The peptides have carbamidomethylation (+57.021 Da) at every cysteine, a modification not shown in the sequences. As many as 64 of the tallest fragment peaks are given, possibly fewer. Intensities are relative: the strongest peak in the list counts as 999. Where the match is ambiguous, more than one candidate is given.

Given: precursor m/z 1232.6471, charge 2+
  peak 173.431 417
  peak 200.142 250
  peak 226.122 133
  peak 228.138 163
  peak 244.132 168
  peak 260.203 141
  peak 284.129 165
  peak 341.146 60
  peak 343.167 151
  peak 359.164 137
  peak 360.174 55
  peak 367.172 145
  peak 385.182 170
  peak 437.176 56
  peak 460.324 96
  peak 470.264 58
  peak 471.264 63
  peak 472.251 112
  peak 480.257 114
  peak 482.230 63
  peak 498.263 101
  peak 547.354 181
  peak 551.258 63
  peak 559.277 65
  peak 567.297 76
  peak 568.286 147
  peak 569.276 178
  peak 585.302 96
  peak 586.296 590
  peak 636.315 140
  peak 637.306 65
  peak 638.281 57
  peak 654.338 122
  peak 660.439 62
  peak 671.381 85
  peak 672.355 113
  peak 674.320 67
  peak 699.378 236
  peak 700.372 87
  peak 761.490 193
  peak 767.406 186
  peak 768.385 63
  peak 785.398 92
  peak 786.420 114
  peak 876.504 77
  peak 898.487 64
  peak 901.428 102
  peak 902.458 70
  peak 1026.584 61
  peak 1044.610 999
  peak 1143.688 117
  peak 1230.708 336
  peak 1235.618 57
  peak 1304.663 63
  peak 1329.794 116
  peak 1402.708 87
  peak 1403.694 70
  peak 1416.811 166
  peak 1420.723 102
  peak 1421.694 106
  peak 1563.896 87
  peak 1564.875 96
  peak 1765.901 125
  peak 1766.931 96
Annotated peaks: y2+ +IK 260.203 | y4+ +SI 460.324 | y5+ +S 547.354 | y6+ +I 660.439 | y7+ +T 761.490 | y10+ +PAD 1044.610 | y11+ +V 1143.688 | y12+ +S 1230.708 | y13+ +V 1329.794 | y14+ +S 1416.811 | y15+ +F 1563.896 | b2+ +NI 228.138 | b3+ +D 343.167 | b4+ +K 471.264 | b5+ +D 586.296 | b6+ +I 699.378 | b7+ +S 786.420 | b8+ +D 901.428 | b13+ 1420.723 | b5-H2O+ 568.286 | b13-H2O+ 1402.708 | b13-NH3+ 1403.694 | a2+ 200.142 | a6+ 671.381 | PAD internal 284.129 | DKD internal 359.164 | SDFS internal 437.176 | IDKD internal 472.251 | PADTI internal 498.263
Top hit: NIDKDISDFSVSVPADTISSIIK - 99%
Modifications: none
Elemental formula: C108H178N26O39
Error: +2.1 ppm
Explained intensity: 59%
Bonds covered: 17 of 22
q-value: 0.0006
Observed mass: 2463.280 Da
Order taken from the database: N1-I2, P14-D16, S20-I21, I22-K23

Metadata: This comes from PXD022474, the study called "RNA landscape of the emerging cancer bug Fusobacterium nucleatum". The sample was sourced from Fusobacterium nucleatum subsp. nucleatum ATCC 23726. Recorded for this sample: strain: ATCC 23726. Proteolytic enzyme: trypsin. MS/MS on Orbitrap Fusion, fragmentation by HCD.